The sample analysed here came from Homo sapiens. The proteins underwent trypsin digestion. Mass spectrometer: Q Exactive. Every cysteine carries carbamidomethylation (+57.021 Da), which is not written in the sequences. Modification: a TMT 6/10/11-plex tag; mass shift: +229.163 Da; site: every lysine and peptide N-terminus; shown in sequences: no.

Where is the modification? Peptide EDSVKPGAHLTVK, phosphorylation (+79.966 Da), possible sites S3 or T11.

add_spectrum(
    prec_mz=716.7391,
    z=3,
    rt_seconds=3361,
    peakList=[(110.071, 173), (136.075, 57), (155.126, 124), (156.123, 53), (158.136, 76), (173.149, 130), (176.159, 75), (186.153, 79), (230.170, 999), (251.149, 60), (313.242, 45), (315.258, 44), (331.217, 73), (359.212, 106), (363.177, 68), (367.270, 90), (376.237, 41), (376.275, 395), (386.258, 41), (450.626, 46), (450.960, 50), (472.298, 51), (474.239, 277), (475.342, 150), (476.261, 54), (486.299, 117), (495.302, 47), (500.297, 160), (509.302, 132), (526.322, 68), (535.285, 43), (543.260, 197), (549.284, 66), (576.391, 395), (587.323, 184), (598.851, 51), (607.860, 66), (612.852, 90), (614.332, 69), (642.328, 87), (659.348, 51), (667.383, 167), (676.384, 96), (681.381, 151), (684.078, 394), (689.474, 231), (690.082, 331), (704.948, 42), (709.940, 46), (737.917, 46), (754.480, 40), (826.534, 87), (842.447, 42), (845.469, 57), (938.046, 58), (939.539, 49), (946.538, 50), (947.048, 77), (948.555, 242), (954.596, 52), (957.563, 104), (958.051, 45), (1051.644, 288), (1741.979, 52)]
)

The modification lies on S3, hence EDS(+79.97)VKPGAHLTVK. S3 fits y3 at 576.391, y4 at 689.474 and y8 at 1051.644; the alternative, T11, fails to.

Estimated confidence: 0.99
Annotated peaks:
230.170: cleaved tag
376.275: y1
576.391: y3
684.078: p-98^3
1051.644: y8
474.239: b2
689.474: y4
543.260: b3-98
110.071: Imm-H
500.297: b5-98^2
681.381: b9-98^2
475.342: y2
359.212: b1
612.852: b8-98^2
826.534: y5
642.328: b4-98
331.217: a1
363.177: int(PGAH)
526.322: y8^2
549.284: b5^2
251.149: int(HL)
476.261: int(PGAHL)
954.596: y7
737.917: b10-98^2
704.948: y9^2
754.480: y10^2